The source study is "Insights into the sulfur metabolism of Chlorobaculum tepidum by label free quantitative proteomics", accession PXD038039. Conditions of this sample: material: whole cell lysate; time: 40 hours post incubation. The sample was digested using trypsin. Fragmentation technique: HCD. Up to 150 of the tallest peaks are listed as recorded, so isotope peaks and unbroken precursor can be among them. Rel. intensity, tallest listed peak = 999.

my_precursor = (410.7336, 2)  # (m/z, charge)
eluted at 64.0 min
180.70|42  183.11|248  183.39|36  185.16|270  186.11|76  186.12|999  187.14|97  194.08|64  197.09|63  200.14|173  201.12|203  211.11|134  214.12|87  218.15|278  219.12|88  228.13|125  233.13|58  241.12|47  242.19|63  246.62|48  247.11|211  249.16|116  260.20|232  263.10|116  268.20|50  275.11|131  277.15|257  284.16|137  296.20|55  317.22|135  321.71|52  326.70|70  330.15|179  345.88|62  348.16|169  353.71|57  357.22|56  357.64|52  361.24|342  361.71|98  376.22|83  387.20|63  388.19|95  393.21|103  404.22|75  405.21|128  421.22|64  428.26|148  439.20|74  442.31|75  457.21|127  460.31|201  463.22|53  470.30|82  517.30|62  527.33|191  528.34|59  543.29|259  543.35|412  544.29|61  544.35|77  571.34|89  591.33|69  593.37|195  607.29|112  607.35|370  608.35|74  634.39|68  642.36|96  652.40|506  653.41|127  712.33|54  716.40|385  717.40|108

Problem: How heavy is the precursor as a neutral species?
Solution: 819.453 Da; that is (m/z − 1.00728) times 2.

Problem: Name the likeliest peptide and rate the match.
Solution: NVM[Oxidation]VTLK
Probability correct: 0.99

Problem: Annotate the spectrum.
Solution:
ion	m/z
a2	186.12
b2-NH3	197.09
b2	214.12
y2-H2O	242.19
y2	260.20
y6-CH4SO^2+	321.71
internal M[Oxidation]VT-H2O	330.15
internal M[Oxidation]VT	348.16
y6^2+	353.71
y3	361.24
y4-H2O	442.31
y4	460.31
y5-CH4SO	543.35
y5-CH4SO iso1	544.35
y5	607.35
y5 iso1	608.35